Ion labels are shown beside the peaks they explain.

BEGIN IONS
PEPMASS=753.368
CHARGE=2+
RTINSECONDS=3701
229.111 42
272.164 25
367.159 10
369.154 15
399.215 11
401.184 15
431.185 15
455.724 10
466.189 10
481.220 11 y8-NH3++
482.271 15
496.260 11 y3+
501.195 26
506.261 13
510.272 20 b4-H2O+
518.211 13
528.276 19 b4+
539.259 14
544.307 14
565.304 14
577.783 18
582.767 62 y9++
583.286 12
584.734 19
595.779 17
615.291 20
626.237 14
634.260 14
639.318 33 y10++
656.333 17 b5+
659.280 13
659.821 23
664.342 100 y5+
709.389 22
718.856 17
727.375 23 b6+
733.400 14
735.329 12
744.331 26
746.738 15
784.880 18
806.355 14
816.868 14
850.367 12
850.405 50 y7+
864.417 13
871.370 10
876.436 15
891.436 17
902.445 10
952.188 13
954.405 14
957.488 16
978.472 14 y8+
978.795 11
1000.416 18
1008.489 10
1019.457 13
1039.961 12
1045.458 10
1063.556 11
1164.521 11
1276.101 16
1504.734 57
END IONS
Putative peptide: EVIWQADPAYWK
Certainty: very high, 99%
Mods: none | Matched intensity: 30% | Bond coverage: 7 of 11 | Precursor neutral mass: 1504.721 Da | Stretches of unproven order: E1-V2, P8-A9, Y10-K12

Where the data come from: Digest: trypsin.